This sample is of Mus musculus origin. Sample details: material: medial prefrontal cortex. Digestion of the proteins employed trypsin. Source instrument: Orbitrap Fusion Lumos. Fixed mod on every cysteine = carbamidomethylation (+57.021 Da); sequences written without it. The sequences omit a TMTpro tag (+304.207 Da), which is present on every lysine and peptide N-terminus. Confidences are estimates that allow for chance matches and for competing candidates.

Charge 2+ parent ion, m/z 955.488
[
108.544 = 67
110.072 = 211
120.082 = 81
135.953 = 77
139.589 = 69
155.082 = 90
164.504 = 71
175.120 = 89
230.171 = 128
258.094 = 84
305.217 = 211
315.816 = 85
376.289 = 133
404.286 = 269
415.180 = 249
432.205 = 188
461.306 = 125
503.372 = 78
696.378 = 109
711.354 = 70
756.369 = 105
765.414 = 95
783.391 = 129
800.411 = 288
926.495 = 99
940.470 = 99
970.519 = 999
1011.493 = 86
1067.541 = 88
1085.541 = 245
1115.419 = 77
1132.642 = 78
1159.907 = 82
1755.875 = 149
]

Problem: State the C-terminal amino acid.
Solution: Arginine, symbol R.

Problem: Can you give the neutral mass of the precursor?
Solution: It comes to 1908.961 Da, via (m/z − 1.00728) × 2.

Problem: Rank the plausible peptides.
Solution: VYEEDAVPGLTPCR
P(correct): 0.99
Next best: n/a

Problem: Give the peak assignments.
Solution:
* 175.120 = y1
* 432.205 = y3
* 800.411 = y7
* 970.519 = y9
* 1085.541 = y10
* 404.286 = b1
* 940.470 = b5
* 1011.493 = b6
* 415.180 = y3-NH3
* 783.391 = y7-NH3
* 1067.541 = y10-H2O
* 376.289 = a1
* 155.082 = internal PG
* 258.094 = internal PC
* 305.217 = whole tag

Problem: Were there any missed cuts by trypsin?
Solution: It has none.

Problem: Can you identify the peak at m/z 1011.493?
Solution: m/z: 1011.493 | Ion: b6 | Description: the first 6 residues (VYEEDA), charge 1+

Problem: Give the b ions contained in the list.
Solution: b1, b5 and b6.

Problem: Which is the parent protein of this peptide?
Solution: Cytochrome b-c1 complex subunit 1, mitochondrial (Uqcrc1, Q9CZ13), residues 256 to 269.